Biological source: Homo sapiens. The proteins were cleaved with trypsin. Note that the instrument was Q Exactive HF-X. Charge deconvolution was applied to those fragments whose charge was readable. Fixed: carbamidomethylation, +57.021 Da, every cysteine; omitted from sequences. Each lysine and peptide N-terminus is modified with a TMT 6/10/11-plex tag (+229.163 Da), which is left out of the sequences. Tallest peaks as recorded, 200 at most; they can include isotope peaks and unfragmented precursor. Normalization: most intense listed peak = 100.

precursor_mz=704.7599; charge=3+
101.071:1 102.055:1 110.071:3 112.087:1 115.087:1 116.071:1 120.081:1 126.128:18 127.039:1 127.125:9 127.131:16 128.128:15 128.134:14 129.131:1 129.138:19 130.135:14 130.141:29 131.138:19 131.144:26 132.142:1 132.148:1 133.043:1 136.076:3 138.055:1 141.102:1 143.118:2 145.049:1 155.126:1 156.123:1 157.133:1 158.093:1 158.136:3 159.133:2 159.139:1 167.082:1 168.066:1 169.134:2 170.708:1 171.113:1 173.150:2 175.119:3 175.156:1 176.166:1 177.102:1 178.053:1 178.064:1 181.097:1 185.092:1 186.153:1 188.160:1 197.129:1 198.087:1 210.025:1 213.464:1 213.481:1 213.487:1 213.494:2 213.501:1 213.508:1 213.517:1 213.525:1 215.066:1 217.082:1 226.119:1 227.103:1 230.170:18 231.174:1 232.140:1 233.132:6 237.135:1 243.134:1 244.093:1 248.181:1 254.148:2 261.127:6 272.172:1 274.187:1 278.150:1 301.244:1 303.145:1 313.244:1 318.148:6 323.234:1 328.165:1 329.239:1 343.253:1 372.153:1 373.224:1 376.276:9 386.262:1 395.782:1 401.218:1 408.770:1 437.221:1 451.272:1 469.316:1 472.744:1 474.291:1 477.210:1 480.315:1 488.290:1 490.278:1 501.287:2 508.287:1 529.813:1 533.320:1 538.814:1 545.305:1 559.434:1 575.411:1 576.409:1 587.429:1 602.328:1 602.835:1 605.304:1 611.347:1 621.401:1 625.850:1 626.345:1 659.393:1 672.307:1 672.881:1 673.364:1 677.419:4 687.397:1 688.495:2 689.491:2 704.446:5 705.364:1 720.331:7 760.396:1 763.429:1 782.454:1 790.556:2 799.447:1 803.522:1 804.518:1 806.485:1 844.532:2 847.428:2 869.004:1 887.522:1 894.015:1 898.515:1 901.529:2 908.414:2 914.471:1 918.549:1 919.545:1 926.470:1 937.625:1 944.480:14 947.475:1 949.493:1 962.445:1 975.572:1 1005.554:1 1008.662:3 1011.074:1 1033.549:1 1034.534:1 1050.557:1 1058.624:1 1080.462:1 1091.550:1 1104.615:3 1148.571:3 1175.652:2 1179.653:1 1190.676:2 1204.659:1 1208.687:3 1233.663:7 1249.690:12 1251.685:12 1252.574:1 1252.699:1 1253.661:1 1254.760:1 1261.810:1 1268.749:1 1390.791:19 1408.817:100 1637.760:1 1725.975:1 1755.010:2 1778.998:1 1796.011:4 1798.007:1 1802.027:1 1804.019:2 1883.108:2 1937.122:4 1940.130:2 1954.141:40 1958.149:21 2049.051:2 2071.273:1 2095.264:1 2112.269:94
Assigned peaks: {"376.276": "y1 +K", "790.556": "y3 +GK", "395.782": "y3++", "937.625": "y4 +F", "469.316": "y4++", "1008.662": "y5 +A", "1268.749": "y7 +ME", "763.429": "y9++ +QE", "587.429": "b1 +K", "844.532": "b3 +QE", "975.572": "b4 +M", "488.290": "b4++", "1104.615": "b5 +E", "1175.652": "b6 +A", "869.004": "b9++ +FGK", "559.434": "a1", "2112.269": "precursor", "101.071": "Q immonium", "102.055": "E immonium", "120.081": "F immonium", "230.170": "whole tag", "126.128": "reporter", "127.125": "reporter", "127.131": "reporter", "128.128": "reporter", "128.134": "reporter", "129.131": "reporter", "129.138": "reporter", "130.135": "reporter", "130.141": "reporter", "131.138": "reporter", "131.144": "reporter", "132.142": "reporter 13C", "132.148": "reporter 13C", "231.174": "whole tag 13C"}
Match: KQEMEAFGKK (very likely, 90%)
Modified residues: only the fixed ones
Monoisotopic mass: 2111.2584 Da
Bonds covered: 7 of 9
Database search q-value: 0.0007
Organism: Homo sapiens